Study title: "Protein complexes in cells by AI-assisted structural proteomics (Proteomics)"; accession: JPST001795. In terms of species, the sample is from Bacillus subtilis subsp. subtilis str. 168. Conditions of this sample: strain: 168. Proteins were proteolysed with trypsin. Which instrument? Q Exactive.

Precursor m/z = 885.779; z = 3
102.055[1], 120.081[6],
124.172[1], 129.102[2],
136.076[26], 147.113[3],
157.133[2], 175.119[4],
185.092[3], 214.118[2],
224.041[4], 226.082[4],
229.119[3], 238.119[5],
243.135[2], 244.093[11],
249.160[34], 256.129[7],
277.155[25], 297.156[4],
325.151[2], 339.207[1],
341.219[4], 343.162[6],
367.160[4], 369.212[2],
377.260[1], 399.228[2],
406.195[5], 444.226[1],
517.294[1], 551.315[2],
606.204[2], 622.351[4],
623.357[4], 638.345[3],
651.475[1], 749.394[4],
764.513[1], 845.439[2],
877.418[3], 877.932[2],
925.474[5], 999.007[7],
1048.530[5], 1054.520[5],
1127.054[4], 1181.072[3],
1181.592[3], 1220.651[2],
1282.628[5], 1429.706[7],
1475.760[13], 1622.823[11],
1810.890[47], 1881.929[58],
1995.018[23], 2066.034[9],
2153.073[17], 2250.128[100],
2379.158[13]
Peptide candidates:
1. YLEPSALAGMFGPVQLFSTEEGRR [90%]
Chemical formula: C119H183N31O36S | Calculated mass: 2654.3163 Da | Explained intensity: 78% | Backbone bonds with an ion: 10 of 23 | Source protein: Probable D-serine dehydratase (dsdA, P54555) | Measured neutral mass: 2654.315 Da
Identified fragments: 175.119 (y1), 1475.760 (y13), 1622.823 (y14), 1810.890 (y16), 1881.929 (y17), 1995.018 (y18), 2066.034 (y19), 2153.073 (y20), 2250.128 (y21), 2379.158 (y22), 277.155 (b2), 406.195 (b3), 845.439 (b8), 1181.072 (y22-H2O++), 1181.592 (y22-NH3++), 249.160 (a2), 185.092 (int PS), 238.119 (int PSA-H2O), 243.135 (int LE), 256.129 (int PSA), 341.219 (int VQL), 369.212 (int PSAL), 102.055 (immonium E), 120.081 (immonium F), 136.076 (immonium Y)